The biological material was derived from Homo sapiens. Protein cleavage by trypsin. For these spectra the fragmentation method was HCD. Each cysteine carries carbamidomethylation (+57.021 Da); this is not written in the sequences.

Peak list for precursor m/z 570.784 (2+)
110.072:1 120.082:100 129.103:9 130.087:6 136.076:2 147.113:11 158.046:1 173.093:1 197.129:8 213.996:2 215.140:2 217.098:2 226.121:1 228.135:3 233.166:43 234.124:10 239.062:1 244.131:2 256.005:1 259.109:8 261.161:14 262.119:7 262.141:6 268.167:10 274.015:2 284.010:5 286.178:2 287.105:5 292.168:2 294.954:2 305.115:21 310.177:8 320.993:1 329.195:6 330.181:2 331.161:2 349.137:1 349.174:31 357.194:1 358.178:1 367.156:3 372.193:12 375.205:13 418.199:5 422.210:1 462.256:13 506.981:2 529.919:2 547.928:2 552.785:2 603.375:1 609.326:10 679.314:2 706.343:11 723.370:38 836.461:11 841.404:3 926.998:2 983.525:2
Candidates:
  [+42.0106]-DFINFISDK (very high, 99%)
PTMs: acetylation on the N-terminus
Calculated mass: 1139.5499 Da
Intensity explained: 78%
Bonds covered: 8 of 8
Source protein: Thioredoxin-related transmembrane protein 1 (TMX1, Q9H3N1)
Position in protein: 122-130
Species: Homo sapiens
Observed mass: 1139.553 Da
Order not fixed by the main ion series: none
Annotated peaks: F immonium 120.082 | internal-FI-CO 233.166 | y6+ 723.370 | y3+ 349.174 | b2+ 305.115 | internal-FI 261.161 | internal-FIN 375.205 | y4+ 462.256 | y1+ 147.113 | y7+ 836.461 | y6-NH3+ 706.343 | internal-NF-CO 234.124 | y5+ 609.326 | y1-H2O+ 129.103 | internal-NF 262.119 | y2+ 262.141 | y1-NH3+ 130.087 | b3+ 418.199 | b2-H2O+ 287.105 | internal-IN 228.135 | b5+ 679.314 | y3-H2O+ 331.161 | y2-H2O+ 244.131 | y8+ 983.525 | b1+ 158.046